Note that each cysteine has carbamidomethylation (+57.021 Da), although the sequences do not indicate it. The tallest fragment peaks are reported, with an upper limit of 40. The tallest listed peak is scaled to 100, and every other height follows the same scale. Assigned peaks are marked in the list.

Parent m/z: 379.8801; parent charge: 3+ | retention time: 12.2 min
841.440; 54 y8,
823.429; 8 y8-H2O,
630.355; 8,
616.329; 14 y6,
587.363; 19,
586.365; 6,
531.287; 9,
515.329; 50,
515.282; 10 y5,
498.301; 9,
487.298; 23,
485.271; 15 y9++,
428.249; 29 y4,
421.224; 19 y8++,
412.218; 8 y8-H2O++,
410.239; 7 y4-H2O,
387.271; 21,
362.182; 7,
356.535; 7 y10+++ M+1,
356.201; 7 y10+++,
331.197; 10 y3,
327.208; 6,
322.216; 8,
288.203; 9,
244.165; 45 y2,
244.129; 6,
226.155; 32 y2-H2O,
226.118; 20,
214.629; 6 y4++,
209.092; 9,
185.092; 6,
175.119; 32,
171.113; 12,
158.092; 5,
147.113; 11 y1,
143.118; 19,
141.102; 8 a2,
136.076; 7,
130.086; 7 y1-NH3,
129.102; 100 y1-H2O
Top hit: APKPQTSPSPK
P(correct): 0.99
Formula: C50H84N14O16 | Bonds covered: 9 of 10 | Source protein: Adenylyl cyclase-associated protein 1 (CAP1, Q01518)

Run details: The analysed material came from Homo sapiens. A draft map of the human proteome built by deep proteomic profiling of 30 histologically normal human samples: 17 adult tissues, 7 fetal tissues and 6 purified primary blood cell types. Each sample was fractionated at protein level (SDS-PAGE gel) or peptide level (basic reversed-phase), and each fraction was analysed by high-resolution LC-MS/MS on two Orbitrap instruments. Sample details: clinical group: histologically normal; time: adult; material: kidney; extract: SDS-PAGE gel protein fractionation; method: gel fractionation, LTQ Orbitrap Elite; fraction: 28. Ions fragmented via HCD.